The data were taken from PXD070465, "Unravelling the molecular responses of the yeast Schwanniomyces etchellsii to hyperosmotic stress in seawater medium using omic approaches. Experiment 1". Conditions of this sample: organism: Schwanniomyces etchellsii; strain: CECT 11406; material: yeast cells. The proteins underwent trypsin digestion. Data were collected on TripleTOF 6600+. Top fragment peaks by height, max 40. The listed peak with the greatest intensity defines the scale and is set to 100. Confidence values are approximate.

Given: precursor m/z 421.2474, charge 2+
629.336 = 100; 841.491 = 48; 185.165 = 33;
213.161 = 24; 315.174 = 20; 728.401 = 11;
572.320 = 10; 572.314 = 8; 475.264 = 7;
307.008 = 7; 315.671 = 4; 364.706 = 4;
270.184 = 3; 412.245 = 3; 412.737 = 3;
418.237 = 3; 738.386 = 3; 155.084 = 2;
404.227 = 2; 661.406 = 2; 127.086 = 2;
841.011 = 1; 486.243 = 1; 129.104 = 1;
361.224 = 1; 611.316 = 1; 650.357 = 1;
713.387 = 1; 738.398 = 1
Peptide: LVGPGGSVR [confident, 99%]
Mods: none | Calculated mass: 840.4818 Da | Error: -1.8 ppm | Intensity explained: 87% | Backbone bonds with an ion: 6 of 8 | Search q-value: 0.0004 | Neutral mass: 840.480 Da | Order not shown by the fragments: S7-R9
Peak annotations: {"y7": 629.34, "p": 841.49, "a2": 185.17, "b2": 213.16, "y7++": 315.17, "y8": 728.40, "y6": 572.31, "y5": 475.26, "y8++": 364.71, "b3": 270.18, "p-H2O++": 412.25, "p-NH3++": 412.74, "y4": 418.24, "y3": 361.22, "y7-H2O": 611.32}